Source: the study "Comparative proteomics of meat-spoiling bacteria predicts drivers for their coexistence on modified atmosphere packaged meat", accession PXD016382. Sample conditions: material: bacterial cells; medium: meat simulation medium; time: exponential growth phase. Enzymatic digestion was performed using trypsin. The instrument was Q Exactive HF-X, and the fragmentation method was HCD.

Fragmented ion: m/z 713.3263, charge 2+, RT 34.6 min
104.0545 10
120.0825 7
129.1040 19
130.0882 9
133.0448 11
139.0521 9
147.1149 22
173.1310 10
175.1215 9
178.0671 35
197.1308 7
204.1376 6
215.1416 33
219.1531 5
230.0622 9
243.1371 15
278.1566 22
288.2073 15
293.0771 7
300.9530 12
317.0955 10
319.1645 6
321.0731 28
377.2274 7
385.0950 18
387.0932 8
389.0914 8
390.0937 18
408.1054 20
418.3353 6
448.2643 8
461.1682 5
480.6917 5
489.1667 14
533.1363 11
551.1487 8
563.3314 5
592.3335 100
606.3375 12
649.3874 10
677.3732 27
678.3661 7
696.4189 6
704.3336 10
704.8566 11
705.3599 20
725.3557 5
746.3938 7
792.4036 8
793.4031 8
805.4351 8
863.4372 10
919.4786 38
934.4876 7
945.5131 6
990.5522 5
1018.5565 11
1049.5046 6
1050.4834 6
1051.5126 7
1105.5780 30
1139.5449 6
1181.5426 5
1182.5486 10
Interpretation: C(+57.02)C(+57.02)SVNQASAAVMK (99%)
Formula: C55H96N18O20S3
Share of listed intensity explained: 38%
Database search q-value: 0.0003
Protein: GNAT family N-acetyltransferase (RAK27_05990, A0AAW9K4A0)
Taxon: Carnobacterium maltaromaticum
Observed mass: 1424.638 Da
Assigned peaks: 104.0545 M immonium; 129.1040 y1-H2O; 130.0882 y1-NH3; 133.0448 a1; 147.1149 y1; 278.1566 y2; 293.0771 a2; 321.0731 b2; 377.2274 y3; 390.0937 b3-H2O; 408.1054 b3; 448.2643 y4; 489.1667 b4-H2O; 606.3375 y6; 677.3732 y7; 805.4351 y8; 919.4786 y9; 1018.5565 y10; 1105.5780 y11